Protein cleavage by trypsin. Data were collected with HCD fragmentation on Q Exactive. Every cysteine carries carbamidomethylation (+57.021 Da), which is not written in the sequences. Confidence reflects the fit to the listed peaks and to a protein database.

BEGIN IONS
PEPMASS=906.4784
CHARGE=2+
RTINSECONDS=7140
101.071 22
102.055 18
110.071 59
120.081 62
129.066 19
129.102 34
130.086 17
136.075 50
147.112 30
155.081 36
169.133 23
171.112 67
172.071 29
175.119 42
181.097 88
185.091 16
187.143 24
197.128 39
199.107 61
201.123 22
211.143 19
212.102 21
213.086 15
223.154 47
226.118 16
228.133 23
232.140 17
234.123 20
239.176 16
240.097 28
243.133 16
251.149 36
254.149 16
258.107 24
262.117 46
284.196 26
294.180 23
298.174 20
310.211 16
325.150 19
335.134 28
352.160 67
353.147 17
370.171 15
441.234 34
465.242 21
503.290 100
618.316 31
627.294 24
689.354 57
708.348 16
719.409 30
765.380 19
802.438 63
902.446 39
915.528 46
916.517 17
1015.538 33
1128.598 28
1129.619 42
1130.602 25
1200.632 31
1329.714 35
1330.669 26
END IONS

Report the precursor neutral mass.
Mass (neutral) 1810.942 Da, computed as (m/z − 1.00728) × 2.

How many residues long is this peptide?
18 residues in total.

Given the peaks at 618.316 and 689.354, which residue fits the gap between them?
A difference of 71.038 is observed; it matches alanine (A), residue mass 71.037.

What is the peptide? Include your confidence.
GNPTIEADVILADGTIGR
Reliability: confident

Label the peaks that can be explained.
ion	m/z
immonium E	102.055
b2+	172.071
y1+	175.119
y2+	232.140
b4-H2O+	352.160
b4-NH3+	353.147
b4+	370.171
int. PTIE	441.234
b5-H2O+	465.242
y5+	503.290
y6+	618.316
int. PTIEAD	627.294
y7+	689.354
y8+	802.438
y9+	915.528
y11+	1129.619

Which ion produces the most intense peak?
m/z 503.290 corresponds to y5+, i.e. the last 5 residues (GTIGR), charge 1+.